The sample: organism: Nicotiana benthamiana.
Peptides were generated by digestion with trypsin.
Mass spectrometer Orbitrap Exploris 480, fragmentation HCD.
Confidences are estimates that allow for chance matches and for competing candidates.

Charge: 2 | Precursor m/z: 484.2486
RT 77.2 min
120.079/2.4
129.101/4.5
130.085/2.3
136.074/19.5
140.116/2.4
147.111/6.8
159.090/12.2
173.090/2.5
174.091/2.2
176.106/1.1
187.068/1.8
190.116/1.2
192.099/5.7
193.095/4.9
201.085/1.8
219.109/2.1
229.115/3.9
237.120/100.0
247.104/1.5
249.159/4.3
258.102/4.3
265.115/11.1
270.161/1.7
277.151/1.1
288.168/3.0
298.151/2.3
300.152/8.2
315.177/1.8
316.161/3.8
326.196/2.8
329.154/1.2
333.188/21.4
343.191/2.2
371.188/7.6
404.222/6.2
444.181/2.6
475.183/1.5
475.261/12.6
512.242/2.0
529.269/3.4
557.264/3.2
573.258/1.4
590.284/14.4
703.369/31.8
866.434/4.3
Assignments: 129.101 y(1)-H2O | 130.085 y(1)-NH3 | 136.074 imm. Y | 147.111 y(1) | 159.090 imm. W | 187.068 int DA | 229.115 int LD | 237.120 a(2) | 247.104 b(2)-H2O | 249.159 int YL-CO | 265.115 b(2) | 277.151 int YL | 300.152 int LDA | 315.177 y(2)-H2O | 316.161 y(2)-NH3 | 329.154 int AAW | 333.188 y(2) | 371.188 int LDAA | 404.222 y(3) | 444.181 int DAAW | 475.261 y(4) | 573.258 y(5)-NH3 | 590.284 y(5) | 703.369 y(6) | 866.434 y(7)
Putative peptide: TYLDAAWK [0.99]
Modifications: none | Formula: C46H66N10O13 | Theoretical neutral mass: 966.4811 Da | Mass error: +1.6 ppm | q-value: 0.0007